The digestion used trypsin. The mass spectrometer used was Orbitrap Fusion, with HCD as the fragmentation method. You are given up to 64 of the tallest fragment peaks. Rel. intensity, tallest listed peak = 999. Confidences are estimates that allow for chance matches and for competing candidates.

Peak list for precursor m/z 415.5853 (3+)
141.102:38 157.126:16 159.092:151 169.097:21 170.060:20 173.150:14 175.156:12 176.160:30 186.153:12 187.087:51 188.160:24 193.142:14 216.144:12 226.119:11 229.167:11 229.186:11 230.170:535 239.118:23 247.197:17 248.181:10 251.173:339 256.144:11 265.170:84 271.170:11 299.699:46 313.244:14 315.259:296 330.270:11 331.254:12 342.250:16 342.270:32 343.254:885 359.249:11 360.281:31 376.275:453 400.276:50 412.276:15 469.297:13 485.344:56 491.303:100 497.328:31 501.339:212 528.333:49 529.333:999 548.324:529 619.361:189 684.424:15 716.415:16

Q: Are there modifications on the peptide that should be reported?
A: Yes, namely a TMT 6/10/11-plex tag on the N-terminus and a TMT 6/10/11-plex tag on K7.

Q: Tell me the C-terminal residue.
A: Lysine (K).

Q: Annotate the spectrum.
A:
b2: 529.33
b1: 343.25
intact tag: 230.17
y3: 548.32
y1: 376.28
a1: 315.26
a2: 501.34
y4: 619.36
W immonium: 159.09
y2: 491.30
int PA-CO: 141.10
int PA: 169.10
y5: 716.42
y1-NH3: 359.25
int PAG: 226.12

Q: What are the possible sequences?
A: [+229.1629]-LWPAGDK[+229.1629], 0.99

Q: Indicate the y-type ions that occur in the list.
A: y1, y2, y3, y4 and y5.

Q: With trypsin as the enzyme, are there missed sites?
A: There are none.

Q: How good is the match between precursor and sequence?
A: Since the calculated m/z is 415.5850, the error works out to +0.8 ppm.

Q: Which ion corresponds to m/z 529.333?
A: It is b2 at m/z 529.333: the first 2 residues (LW), charge 1+.